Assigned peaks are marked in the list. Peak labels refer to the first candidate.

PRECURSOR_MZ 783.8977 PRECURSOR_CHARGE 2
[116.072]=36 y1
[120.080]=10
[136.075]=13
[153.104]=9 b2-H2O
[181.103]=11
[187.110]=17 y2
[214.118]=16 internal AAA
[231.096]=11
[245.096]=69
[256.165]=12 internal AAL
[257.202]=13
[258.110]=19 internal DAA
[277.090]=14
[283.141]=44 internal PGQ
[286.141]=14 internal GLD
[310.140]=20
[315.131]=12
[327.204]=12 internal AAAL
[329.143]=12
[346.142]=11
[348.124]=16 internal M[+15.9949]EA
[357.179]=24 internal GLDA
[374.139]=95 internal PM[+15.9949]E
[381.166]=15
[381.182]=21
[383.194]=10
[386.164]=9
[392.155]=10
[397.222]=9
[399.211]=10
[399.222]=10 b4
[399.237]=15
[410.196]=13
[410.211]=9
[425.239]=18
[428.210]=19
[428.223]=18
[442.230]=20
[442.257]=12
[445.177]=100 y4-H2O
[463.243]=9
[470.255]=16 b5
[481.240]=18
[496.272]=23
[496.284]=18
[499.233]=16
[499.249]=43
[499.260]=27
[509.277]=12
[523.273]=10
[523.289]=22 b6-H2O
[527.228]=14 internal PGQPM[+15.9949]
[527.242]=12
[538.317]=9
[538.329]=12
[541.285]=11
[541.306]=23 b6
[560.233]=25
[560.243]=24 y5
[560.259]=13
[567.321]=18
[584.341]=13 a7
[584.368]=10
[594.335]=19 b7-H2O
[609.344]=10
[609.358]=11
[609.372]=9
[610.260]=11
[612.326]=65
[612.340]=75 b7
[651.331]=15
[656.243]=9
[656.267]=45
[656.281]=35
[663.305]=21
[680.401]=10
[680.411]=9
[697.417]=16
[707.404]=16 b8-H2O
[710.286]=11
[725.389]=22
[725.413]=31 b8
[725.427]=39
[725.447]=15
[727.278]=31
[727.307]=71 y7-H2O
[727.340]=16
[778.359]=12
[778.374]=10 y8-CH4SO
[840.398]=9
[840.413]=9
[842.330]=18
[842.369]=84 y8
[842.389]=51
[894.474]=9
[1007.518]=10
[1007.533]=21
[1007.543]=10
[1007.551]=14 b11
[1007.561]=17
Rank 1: IGLDAAALPGQPM[+15.9949]EAP - confident
Modified residues: oxidation on M13; Molecular formula: C68H111N17O23S; Calculated mass: 1565.7759 Da; Error: +3.1 ppm; Bond coverage: 8 of 15; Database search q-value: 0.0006; Protein's organism: Homo sapiens; Order not fixed by the main ion series: I1-D4, P9-Q11, P12-E14

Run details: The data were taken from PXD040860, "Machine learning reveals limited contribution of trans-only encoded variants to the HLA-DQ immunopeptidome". This sample is of Homo sapiens origin. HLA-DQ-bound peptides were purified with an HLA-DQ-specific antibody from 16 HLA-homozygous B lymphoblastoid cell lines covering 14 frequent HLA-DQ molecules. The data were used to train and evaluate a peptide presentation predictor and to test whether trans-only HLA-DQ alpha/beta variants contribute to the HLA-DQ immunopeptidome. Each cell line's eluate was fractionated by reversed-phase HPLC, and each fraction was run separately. Sample conditions: run type: fraction series; strain: IHW09090; material: HLA-homozygous B lymphoblastoid cells; medium: RPMI with 15% fetal bovine serum and sodium pyruvate; extract: HLA-DQ-bound peptides (SPVL3 antibody affinity eluate); fraction: RP-HPLC fraction 23. The peptides were measured without protease digestion. The spectra were recorded on TripleTOF 5600.